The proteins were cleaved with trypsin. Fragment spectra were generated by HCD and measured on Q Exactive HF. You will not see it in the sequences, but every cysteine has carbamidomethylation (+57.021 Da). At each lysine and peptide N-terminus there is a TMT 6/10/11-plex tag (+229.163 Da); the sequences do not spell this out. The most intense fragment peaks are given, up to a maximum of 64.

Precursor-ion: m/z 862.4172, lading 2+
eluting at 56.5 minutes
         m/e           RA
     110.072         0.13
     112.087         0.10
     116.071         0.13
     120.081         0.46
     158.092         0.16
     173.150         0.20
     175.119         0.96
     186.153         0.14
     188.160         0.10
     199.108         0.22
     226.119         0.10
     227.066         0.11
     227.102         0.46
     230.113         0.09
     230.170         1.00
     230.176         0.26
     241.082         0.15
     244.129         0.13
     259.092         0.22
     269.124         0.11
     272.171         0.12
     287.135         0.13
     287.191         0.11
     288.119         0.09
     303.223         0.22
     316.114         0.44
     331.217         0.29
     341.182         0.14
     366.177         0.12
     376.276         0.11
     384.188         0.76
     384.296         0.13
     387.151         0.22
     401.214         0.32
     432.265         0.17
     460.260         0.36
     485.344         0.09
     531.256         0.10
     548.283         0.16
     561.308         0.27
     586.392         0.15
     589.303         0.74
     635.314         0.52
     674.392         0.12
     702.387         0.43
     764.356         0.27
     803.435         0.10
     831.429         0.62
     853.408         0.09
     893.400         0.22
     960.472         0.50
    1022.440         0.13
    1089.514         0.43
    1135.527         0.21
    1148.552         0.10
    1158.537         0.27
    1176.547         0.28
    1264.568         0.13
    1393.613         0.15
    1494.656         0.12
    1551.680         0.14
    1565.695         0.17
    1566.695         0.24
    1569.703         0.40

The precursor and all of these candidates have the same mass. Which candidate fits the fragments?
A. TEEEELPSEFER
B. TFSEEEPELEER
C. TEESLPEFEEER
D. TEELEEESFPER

Selected: D, TEELEEESFPER. Matched b and y ions per candidate: 9 for A, 3 for B, 7 for C and 18 for D.

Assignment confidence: 0.99
Peak assignments:
y1 +R	175.12
y3 +PE	401.21
y4 +F	548.28
y5 +S	635.31
y6 +E	764.36
y7 +E	893.40
y8 +E	1022.44
y9 +L	1135.53
y10 +E	1264.57
y11 +E	1393.61
b1 +T	331.22
b2 +E	460.26
b3 +E	589.30
b4 +L	702.39
b5 +E	831.43
b6 +E	960.47
b7 +E	1089.51
b8 +S	1176.55
y1-NH3	158.09
y2-NH3	287.14
y3-NH3	384.19
y4-NH3	531.26
b8-H2O	1158.54
a1	303.22
a2	432.27
a3	561.31
a4	674.39
a5	803.44
a8	1148.55
precursor-H2O^2	853.41
int(PE-CO)	199.11
int(PE)	227.10
int(EE-H2O)	241.08
int(EE)	259.09
immonium R-NH3	112.09
immonium F	120.08
whole tag	230.17